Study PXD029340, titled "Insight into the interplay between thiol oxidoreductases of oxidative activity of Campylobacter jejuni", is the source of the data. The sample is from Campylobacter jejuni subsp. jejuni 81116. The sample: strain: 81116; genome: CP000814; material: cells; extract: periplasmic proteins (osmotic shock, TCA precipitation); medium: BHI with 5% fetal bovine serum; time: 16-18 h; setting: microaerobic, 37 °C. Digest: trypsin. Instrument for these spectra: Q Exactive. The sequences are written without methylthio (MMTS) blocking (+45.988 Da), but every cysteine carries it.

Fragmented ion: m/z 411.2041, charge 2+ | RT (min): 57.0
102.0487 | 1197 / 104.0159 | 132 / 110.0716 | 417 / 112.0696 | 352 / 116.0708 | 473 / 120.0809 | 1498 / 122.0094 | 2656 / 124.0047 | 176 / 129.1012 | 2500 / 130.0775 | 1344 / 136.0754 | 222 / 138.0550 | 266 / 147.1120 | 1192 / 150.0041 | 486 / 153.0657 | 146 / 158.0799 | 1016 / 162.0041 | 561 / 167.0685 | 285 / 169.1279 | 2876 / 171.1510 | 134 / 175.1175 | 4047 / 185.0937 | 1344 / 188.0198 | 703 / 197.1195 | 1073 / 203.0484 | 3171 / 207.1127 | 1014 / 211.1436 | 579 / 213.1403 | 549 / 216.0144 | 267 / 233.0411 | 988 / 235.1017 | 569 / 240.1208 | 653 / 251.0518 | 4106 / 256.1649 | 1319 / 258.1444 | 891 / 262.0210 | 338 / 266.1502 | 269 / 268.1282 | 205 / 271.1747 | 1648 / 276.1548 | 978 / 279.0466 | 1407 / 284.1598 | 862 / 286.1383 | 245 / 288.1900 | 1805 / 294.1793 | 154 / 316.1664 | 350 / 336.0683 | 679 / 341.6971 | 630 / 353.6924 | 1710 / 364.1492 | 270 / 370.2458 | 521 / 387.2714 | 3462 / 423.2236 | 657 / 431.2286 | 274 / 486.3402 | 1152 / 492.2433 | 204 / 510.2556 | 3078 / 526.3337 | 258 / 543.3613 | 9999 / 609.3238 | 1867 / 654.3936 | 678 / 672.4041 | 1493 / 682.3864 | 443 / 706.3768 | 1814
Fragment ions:
y5	543.3613
a2	251.0518
y1	175.1175
y3	387.2714
a1	122.0094
y2-NH3	271.1747
y6	672.4041
b2	279.0466
internal-GVV	256.1649
y4	486.3402
b3	336.0683
y6-H2O	654.3936
y3-NH3	370.2458
y5-NH3	526.3337
internal-EGV	286.1383
internal-EGV-H2O	268.1282
Call: CEGVVLR
Confidence in the match: secure
Chemical formula: C33H60N10O10S2
Calculated mass: 820.3935 Da
Mass error: +0.1 ppm
Intensity explained: 44%
Measured neutral mass: 820.394 Da
Order not shown by the fragments: V5-L6